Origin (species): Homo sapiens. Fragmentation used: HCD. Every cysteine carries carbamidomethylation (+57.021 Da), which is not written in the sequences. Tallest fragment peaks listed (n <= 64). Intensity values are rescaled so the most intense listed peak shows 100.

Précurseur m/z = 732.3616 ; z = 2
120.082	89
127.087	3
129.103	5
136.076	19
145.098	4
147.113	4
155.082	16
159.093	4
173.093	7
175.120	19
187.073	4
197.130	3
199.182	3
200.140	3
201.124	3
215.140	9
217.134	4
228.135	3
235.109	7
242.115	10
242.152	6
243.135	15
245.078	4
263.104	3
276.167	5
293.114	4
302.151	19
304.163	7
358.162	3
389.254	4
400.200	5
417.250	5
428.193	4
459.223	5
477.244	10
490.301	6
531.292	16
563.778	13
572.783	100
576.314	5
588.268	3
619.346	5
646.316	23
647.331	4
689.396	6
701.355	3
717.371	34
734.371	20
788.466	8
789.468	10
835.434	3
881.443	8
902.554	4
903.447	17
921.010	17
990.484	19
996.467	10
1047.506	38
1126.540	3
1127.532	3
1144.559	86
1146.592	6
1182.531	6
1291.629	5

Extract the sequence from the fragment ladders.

The precursor has m/z 732.3616 and charge 2+, which gives a neutral mass of 1462.709 Da.

Starting from water plus a proton (19.018), the y series reads from the C-terminus:
y1 175.120: +156.102 = R
y2 304.163: +129.043 = E
y3 417.250: +113.087 = L/I
y4 531.292: +114.042 = N
y5 717.371: +186.079 = W
y6 903.447: +186.076 = W
y7 990.484: +87.037 = S
y8 1047.506: +57.022 = G
y9 1144.559: +97.053 = P
y10 1291.629: +147.070 = F
Between the last y ion and the whole peptide (MH+): 172.09 = a gap that fits A + T (order open)

Reading, N- to C-terminus: (172.09 Da)FPGSWWNLER (unresolved stretches are given as masses). L is written for L/I.

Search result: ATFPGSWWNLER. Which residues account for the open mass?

172.09 = AT (calculated 172.085)
Its calculated mass is 1462.699 Da, and the precursor gives 1462.709.

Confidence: 0.99
Peak annotations: 120.082 imm(F), 145.098 a(2), 155.082 b(2)-H2O, 159.093 imm(W), 173.093 b(2), 175.120 y(1), 200.140 int. NL-CO, 215.140 int. LE-CO, 228.135 int. NL, 242.115 int. PGS, 243.135 int. LE, 302.151 b(3)-H2O, 304.163 y(2), 417.250 y(3), 428.193 int. PGSW, 531.292 y(4), 563.778 y(9)-H2O++, 572.783 y(9)++, 646.316 y(10)++, 717.371 y(5), 903.447 y(6), 990.484 y(7), 1047.506 y(8), 1126.540 y(9)-H2O, 1127.532 y(9)-NH3, 1144.559 y(9), 1291.629 y(10)